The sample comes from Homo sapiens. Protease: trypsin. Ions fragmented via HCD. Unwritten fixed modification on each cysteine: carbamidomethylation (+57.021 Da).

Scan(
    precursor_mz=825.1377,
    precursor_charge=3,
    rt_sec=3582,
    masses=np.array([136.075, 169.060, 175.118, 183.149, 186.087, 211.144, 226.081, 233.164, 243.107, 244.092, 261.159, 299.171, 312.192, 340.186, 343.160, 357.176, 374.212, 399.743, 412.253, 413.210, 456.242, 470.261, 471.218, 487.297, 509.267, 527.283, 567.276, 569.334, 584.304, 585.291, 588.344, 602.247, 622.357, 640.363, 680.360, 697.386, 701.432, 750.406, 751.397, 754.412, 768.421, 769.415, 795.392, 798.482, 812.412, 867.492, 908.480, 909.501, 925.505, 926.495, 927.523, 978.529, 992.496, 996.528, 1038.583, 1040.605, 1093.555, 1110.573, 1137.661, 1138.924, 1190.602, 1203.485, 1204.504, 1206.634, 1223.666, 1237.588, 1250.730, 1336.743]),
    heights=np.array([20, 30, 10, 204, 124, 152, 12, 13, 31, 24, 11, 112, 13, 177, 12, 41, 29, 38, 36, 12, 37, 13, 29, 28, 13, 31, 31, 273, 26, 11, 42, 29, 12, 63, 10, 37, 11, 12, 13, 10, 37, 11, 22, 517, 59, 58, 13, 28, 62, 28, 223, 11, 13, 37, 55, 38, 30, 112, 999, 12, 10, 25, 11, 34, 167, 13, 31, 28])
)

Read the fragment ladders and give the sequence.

Precursor neutral mass is 2472.391 Da (m/z 825.1377, charge state 3+).

From the C-terminus, the y series, with water plus one proton (19.018) as its origin:
y1 175.118: +156.100 = R
y3 374.212: +199.094 = possibly A + Q
y4 487.297: +113.085 = L/I
y5 588.344: +101.047 = T
y6 701.432: +113.088 = L/I
y7 798.482: +97.050 = P
y8 927.523: +129.041 = E
y9 1040.605: +113.082 = L/I
y10 1137.661: +97.056 = P
y11 1250.730: +113.069 = L/I
From the final y ion to the full peptide (MH+): 1222.67 = a gap, left open

b series read N-terminus first; origin at a proton (1.007):
b2 186.087: +185.080 = possibly A + N, or G + Q
b3 299.171: +113.084 = L/I
b4 412.253: +113.082 = L/I
b5 527.283: +115.030 = D
b6 640.363: +113.080 = L/I
b7 768.421: +128.058 = Q
b8 867.492: +99.071 = V
b9 996.528: +129.036 = E
b10 1110.573: +114.045 = N
b11 1223.666: +113.093 = L/I
b12 1336.743: +113.077 = L/I

These steps get as far as {185.080}LLDLQVENLLPLEPLTL{199.094}R, leaving the gaps open. L = Leu or Ile.

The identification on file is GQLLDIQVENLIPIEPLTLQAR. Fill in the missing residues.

GQ weighs 185.080, for the gap of 185.080.
QA weighs 199.096, for the gap of 199.094.
Calculated mass 2472.395 Da; observed 2472.391 Da.

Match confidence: very strong
Fragment assignments: 175.118 (y1); 374.212 (y3); 487.297 (y4); 588.344 (y5); 701.432 (y6); 798.482 (y7); 399.743 (y7^2); 927.523 (y8); 1040.605 (y9); 1137.661 (y10); 569.334 (y10^2); 1250.730 (y11); 186.087 (b2); 299.171 (b3); 412.253 (b4); 527.283 (b5); 640.363 (b6); 768.421 (b7); 867.492 (b8); 996.528 (b9); 1110.573 (b10); 1223.666 (b11); 1336.743 (b12); 909.501 (y8-H2O); 169.060 (b2-NH3); 509.267 (b5-H2O); 622.357 (b6-H2O); 750.406 (b7-H2O); 751.397 (b7-NH3); 978.529 (b9-H2O); 1093.555 (b10-NH3); 1206.634 (b11-NH3); 183.149 (int IP-CO); 211.144 (int IP); 226.081 (int EN-H2O); 244.092 (int EN); 312.192 (int PLT); 340.186 (int PIE); 343.160 (int VEN); 357.176 (int DIQ); 456.242 (int DIQV); 470.261 (int QLLD); 471.218 (int QVEN)